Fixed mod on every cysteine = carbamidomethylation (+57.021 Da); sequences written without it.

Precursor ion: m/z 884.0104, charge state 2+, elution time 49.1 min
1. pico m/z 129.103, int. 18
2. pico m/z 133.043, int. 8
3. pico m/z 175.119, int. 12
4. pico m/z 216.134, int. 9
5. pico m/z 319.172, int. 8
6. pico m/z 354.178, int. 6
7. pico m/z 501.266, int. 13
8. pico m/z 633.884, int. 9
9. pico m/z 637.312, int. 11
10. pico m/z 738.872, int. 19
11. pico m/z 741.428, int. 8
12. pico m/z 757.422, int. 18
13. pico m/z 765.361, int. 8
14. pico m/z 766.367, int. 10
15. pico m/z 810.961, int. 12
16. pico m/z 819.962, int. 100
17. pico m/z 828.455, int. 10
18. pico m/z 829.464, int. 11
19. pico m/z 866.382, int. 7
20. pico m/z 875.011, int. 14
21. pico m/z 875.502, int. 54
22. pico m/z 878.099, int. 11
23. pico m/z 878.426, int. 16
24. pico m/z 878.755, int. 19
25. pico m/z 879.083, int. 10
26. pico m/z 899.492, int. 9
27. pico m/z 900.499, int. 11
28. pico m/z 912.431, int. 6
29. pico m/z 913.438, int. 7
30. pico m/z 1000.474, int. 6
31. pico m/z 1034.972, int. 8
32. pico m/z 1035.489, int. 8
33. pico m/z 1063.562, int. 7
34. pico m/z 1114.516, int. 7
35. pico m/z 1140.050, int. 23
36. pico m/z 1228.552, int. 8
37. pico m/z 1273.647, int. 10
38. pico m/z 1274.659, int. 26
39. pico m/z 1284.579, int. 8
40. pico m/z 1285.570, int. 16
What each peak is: y1-H2O 129.103, y4 501.266, b11^2 633.884, b14^2 810.961, p-H2O^2 875.011, p-NH3^2 875.502
Shortlist:
- LGVSIREELLRPQEK: tentative, 60%
Measured neutral mass: 1766.006 Da
Another precursor seems to contribute: TSCGSPNYAAPEVISGR/2 at m/z 883.41, with y1 175.119, y3 319.172, y7 757.422, y8 828.455, y9 899.492, y12 1273.647

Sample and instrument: Taxonomy: Mus musculus. Recorded for this sample: strain: C57BL/6; material: jejunum enterocytes. The proteins had been digested by trypsin. Acquired with HCD fragmentation.